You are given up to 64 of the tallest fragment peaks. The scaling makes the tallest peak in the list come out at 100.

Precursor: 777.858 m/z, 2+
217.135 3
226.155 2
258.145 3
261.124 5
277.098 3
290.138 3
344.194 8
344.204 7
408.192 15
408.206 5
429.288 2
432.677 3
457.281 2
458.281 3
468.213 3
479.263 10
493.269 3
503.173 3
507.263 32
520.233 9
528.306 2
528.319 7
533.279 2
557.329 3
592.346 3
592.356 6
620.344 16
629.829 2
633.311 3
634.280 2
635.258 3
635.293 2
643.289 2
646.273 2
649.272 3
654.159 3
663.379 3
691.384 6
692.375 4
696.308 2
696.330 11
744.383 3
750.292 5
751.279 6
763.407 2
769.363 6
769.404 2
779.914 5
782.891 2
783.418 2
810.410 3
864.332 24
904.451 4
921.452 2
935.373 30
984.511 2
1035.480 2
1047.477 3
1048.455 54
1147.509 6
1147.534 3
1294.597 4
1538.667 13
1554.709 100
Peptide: YPFVLANDDTQ(deam)DR, 0.95
Modifications: deamidation on Q11
Monoisotopic mass: 1553.6998 Da
Matched intensity: 69%
Backbone bonds with an ion: 9 of 12
Observed mass: 1553.701 Da
Identified fragments: y4 (520.233), y5 (635.258), y6 (750.292), y7 (864.332), y7^2 (432.677), y8 (935.373), y9 (1048.455), y10 (1147.534), y11 (1294.597), y12^2 (696.330), b2 (261.124), b3 (408.192), b4 (507.263), b5 (620.344), b6 (691.384), b9 (1035.480), a4 (479.263), a5 (592.346), p (1554.709), internal-PFVL (457.281), internal-PFVLA (528.319)

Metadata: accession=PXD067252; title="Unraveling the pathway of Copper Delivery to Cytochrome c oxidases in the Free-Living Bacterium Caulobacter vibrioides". Taxonomy: Caulobacter vibrioides NA1000. Experimental condition: strain: NA1000; material: whole cells. Proteins were cut into peptides with trypsin. Measured on timsTOF Pro.